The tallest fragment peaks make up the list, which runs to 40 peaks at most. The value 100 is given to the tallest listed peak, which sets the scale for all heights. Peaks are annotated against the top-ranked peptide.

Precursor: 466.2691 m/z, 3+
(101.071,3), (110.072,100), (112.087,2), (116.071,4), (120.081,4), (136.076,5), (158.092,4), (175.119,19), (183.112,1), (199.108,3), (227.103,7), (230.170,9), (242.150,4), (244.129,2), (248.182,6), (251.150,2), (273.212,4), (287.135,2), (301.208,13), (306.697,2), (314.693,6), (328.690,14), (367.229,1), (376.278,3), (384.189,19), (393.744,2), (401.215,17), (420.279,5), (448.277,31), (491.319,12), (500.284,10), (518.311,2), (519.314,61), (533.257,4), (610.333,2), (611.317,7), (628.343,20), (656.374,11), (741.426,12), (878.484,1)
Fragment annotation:
y1 +R 175.119
y3 +PE 401.215
y4 +V 500.284
y5 +Q 628.343
y6 +L 741.426
y7 +H 878.484
b1 +[TMT6plex]-A 301.208
b2 +F 448.277
b3 +A 519.314
b4 +H 656.374
b4^2 328.690
y1-17 158.092
y2-17 287.135
y3-17 384.189
y5-18 610.333
y5-17 611.317
a1 273.212
a2 420.279
a3 491.319
internal-PE-28 199.108
internal-PE 227.103
internal-LQ 242.150
internal-HL 251.150
imm. Q 101.071
imm. H 110.072
imm. R-17 112.087
imm. F 120.081
tag ion 230.170
Candidate: [TMT6plex]-AFAHLQVPER
Estimated probability: 99%
Modifications: a TMT 6/10/11-plex tag on the N-terminus; Formula: C61[13C]4H102N17[15N]O16; Calculated mass: 1395.7826 Da; Bonds covered: 8 of 9; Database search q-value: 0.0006; Species: Homo sapiens; Precursor neutral mass: 1395.785 Da; Residues the ladder does not order: P8-E9

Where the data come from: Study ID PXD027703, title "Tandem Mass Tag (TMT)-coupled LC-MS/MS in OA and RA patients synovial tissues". The sample is from Homo sapiens. Sample conditions: run type: fraction series; material: synovial tissue; mixed groups: rheumatoid arthritis pools and osteoarthritis pools; extract: high pH reversed-phase peptide fraction. Protease for the digest: trypsin. Recorded with HCD fragmentation (instrument: Q Exactive).